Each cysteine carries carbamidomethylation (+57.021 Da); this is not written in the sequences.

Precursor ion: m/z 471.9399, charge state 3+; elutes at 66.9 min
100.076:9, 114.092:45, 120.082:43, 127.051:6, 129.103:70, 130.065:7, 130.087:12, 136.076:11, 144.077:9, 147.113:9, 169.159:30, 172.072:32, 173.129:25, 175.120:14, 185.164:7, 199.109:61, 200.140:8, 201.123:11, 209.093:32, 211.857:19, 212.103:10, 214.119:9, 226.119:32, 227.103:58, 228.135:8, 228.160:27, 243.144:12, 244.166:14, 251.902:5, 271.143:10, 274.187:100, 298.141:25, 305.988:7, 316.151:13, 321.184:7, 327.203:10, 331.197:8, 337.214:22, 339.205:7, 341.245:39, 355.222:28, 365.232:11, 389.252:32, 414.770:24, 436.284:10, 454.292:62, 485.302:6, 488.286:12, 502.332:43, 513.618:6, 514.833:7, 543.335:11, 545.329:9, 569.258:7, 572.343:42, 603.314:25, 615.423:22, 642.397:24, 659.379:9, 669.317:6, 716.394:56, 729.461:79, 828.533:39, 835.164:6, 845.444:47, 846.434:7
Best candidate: NGVDSLVNIINKK
Conf.: 99%
Modifications: none; Calculated mass: 1412.7987 Da; Precursor mass error: -0.6 ppm; Explained intensity: 34%; Bonds covered: 9 of 12; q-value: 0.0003; Taxon: Clostridioides difficile; Residues whose order the peaks leave open: N1-G2, S5-L6, N11-K12
Peaks accounted for: 729.461 = y6; 129.103 = y1-H2O; 502.332 = y4; 572.343 = y10 2+; 828.533 = y7; 172.072 = b2; 389.252 = y3; 298.141 = internal-DSL-H2O; 414.770 = y7 2+; 615.423 = y5; 316.151 = internal-DSL; 130.087 = y1-NH3; 243.144 = a3; 365.232 = y6 2+; 327.203 = internal-LVN; 271.143 = b3; 147.113 = y1; 144.077 = a2; 569.258 = b6-NH3; 514.833 = y9 2+; 485.302 = y4-NH3
Likely co-fragmented peptide: KPFAVVLNTLSPK [z=3] - 244.166 = y2; 331.197 = y3; 543.335 = b5; 545.329 = y5; 642.397 = b6; 659.379 = y6

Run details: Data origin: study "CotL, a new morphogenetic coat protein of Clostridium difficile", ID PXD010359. Species: Clostridioides difficile 630. Experimental condition: strain: 630; material: spores; extract: total spore proteins, urea 8 M. Digestion protease: trypsin. Fragmentation was carried out by HCD, with Q Exactive HF as the instrument.